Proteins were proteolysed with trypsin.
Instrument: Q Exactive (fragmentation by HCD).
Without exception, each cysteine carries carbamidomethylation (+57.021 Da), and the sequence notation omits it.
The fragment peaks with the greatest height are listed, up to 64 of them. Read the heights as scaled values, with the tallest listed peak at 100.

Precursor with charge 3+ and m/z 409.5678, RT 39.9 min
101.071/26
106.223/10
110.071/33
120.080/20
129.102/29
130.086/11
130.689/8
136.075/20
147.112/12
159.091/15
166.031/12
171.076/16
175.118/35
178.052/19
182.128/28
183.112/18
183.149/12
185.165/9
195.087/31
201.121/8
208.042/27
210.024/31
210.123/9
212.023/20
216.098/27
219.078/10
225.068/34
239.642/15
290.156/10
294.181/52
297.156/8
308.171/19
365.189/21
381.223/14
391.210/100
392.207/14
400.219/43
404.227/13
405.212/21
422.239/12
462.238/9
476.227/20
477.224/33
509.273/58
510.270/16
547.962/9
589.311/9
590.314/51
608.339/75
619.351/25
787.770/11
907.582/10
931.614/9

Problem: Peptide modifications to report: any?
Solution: No modification to report.

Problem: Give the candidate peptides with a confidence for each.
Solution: HGLTPIVSQFK (confidence 0.99)

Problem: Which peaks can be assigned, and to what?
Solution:
ion	m/z
Imm-Q	101.071
Imm-H	110.071
Imm-F	120.080
y1-H2O	129.102
y1-NH3	130.086
y1	147.112
b2	195.087
y2	294.181
b3	308.171
b4-H2O	391.210
y3-H2O	404.227
y3-NH3	405.212
y3	422.239
y4	509.273
y5	608.339
b6	619.351

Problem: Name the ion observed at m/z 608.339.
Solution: Peak m/z 608.339 -> y5: the last 5 residues (VSQFK), charge 1+.

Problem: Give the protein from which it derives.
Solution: Isoform 1 of Nuclear receptor subfamily 5 group A member 2 (NR5A2, O00482-2), residues 16 to 26.

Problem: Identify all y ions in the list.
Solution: y1, y2, y3, y4 and y5.

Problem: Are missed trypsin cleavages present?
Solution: None were missed.